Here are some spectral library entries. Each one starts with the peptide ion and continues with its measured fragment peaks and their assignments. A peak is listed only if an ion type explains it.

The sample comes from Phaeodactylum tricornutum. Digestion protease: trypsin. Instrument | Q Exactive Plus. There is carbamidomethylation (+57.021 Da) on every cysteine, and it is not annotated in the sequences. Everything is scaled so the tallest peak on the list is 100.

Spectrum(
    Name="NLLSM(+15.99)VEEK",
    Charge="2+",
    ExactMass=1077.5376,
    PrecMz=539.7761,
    ions=[(84.0448, 12, "E-H2O immonium"), (84.0812, 19, "K-NH3 immonium"), (86.0968, 100, "L/I immonium"), (87.0556, 7, "a1"), (102.0552, 8, "E immonium"), (104.0531, 2, "M immonium"), (129.1021, 32, "y1-H2O"), (130.0860, 8, "y1-NH3"), (147.1125, 11, "y1"), (200.1388, 53, "a2"), (228.1338, 15, "b2"), (258.1440, 5, "y2-H2O"), (276.1548, 4, "y2"), (334.1422, 2, "internal-SM(+15.99)V"), (341.2170, 4, "b3"), (348.1573, 2, "internal-LSM(+15.99)"), (387.1870, 4, "y3-H2O"), (405.1981, 3, "y3"), (463.1838, 1, "internal-SM(+15.99)VE"), (504.2637, 3, "y4"), (651.2997, 4, "y5"), (674.3313, 10, "y6-CH4SO"), (738.3279, 9, "y6"), (787.4161, 10, "y7-CH4SO"), (851.4125, 10, "y7")]
)
Assignment confidence: almost certain

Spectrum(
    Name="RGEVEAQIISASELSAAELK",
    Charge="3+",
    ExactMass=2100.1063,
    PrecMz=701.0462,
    ions=[(147.1123, 10, "y1"), (159.0758, 6, "internal-SA"), (173.1279, 3, "internal-IS-CO"), (183.1122, 6, "internal-IS-H2O"), (189.0867, 3, "internal-SE-CO"), (199.0707, 4, "internal-SE-H2O"), (199.1798, 8, "internal-II-CO"), (200.1022, 8, "internal-AQ"), (201.0869, 4, "internal-EA"), (201.1225, 8, "internal-IS"), (217.0810, 5, "internal-SE"), (227.1752, 4, "internal-II"), (229.1171, 3, "internal-EV"), (230.1128, 2, "internal-SAA"), (260.1961, 13, "y2"), (272.1232, 4, "internal-AAE"), (286.1431, 3, "b5++"), (321.6628, 10, "b6++"), (359.1540, 4, "internal-SAAE"), (371.2280, 6, "y3-H2O"), (375.1508, 2, "internal-SASE"), (385.6920, 9, "b7++"), (389.2391, 6, "y3"), (460.2756, 10, "y4"), (498.7758, 3, "b9++"), (531.3129, 11, "y5"), (533.2869, 4, "b10-H2O++"), (542.2935, 4, "b10++"), (571.2817, 25, "b5"), (614.3283, 3, "a6"), (618.3441, 22, "y6"), (642.3184, 16, "b6"), (731.4290, 17, "y7"), (742.3841, 10, "b14++"), (770.3766, 100, "b7"), (842.4622, 3, "y8-H2O"), (855.4662, 26, "a8"), (860.4702, 9, "y8"), (883.4601, 58, "b8"), (947.5020, 22, "y9"), (968.5537, 5, "a9"), (996.5464, 12, "b9"), (1018.5415, 12, "y10"), (1065.5626, 5, "b10-H2O"), (1083.5839, 3, "b10"), (1087.5564, 5, "y11-H2O"), (1105.5713, 32, "y11"), (1218.6538, 10, "y12")]
)
Assignment confidence: almost certain

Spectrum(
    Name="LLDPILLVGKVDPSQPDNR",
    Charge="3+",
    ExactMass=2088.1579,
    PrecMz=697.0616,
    ions=[(175.1184, 20, "y1"), (183.1487, 28, "internal-PI-CO"), (185.0919, 7, "internal-PS"), (186.1232, 15, "internal-GK"), (187.1071, 6, "internal-VD-CO"), (199.1799, 80, "a2"), (201.1228, 10, "internal-LD-CO"), (211.1434, 26, "internal-PI"), (213.0858, 10, "internal-DP"), (215.1021, 5, "internal-VD"), (227.1746, 33, "b2"), (229.1181, 5, "internal-LD"), (285.1915, 5, "internal-VGK"), (289.1609, 41, "y2"), (324.2265, 27, "internal-PIL"), (326.1701, 22, "internal-LDP"), (342.2010, 15, "b3"), (400.2212, 6, "internal-GKVD"), (407.1958, 4, "y7++"), (437.3127, 12, "internal-PILL"), (439.2551, 18, "b4"), (484.2164, 4, "y4-NH3"), (501.2398, 23, "y4"), (536.3813, 4, "internal-PILLV"), (552.3388, 14, "b5"), (606.8004, 11, "y11++"), (656.3334, 11, "y12++"), (712.8737, 9, "y13++"), (716.3343, 7, "y6"), (769.4229, 12, "y14++"), (796.3590, 5, "y7-NH3"), (813.3817, 100, "y7"), (874.4910, 8, "y16++"), (928.4067, 15, "y8"), (932.0054, 7, "y17++"), (1027.4753, 18, "y9"), (1155.5819, 4, "y10"), (1212.5945, 27, "y11"), (1311.6555, 12, "y12"), (1424.7383, 7, "y13")]
)
Assignment confidence: almost certain

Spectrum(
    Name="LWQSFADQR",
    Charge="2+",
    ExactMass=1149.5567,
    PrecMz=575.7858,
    ions=[(84.0447, 17, "Q-NH3 immonium"), (86.0967, 100, "L/I immonium"), (88.0394, 3, "D immonium"), (101.0710, 20, "Q immonium"), (112.0870, 3, "R-NH3 immonium"), (120.0806, 30, "F immonium"), (158.0923, 4, "y1-NH3"), (159.0910, 18, "W immonium"), (175.1183, 22, "y1"), (198.0875, 2, "internal-QS-H2O"), (216.0969, 3, "internal-QS"), (219.1138, 2, "internal-FA"), (244.0925, 2, "internal-DQ"), (272.1740, 30, "a2"), (286.1502, 5, "y2-NH3"), (300.1698, 17, "b2"), (303.1761, 53, "y2"), (315.1433, 4, "internal-WQ"), (417.1979, 5, "y7-H2O++"), (489.2390, 6, "y4"), (636.3076, 7, "y5"), (723.3389, 28, "y6"), (833.3834, 7, "y7-H2O"), (834.3705, 14, "y7-NH3"), (851.3966, 26, "y7")]
)
Assignment confidence: almost certain

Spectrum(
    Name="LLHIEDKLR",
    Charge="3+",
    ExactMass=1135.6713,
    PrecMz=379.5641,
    ions=[(84.0446, 12, "E-H2O immonium"), (84.0810, 23, "K-NH3 immonium"), (86.0966, 100, "L/I immonium"), (88.0394, 4, "D immonium"), (102.0548, 5, "E immonium"), (110.0711, 31, "H immonium"), (112.0865, 3, "R-NH3 immonium"), (158.0914, 3, "y1-NH3"), (175.1181, 21, "y1"), (199.1794, 9, "a2"), (200.1383, 2, "y3-NH3++"), (223.1543, 12, "internal-LH-CO"), (251.1488, 12, "internal-LH"), (266.1646, 2, "y4++"), (288.2009, 7, "y2"), (304.1721, 3, "y7+++"), (364.2332, 3, "b3"), (387.2279, 3, "y6++"), (416.2971, 6, "y3"), (455.7566, 11, "y7++"), (512.2977, 2, "y8++"), (531.3232, 3, "y4"), (660.3652, 9, "y5"), (773.4445, 8, "y6")]
)
Assignment confidence: almost certain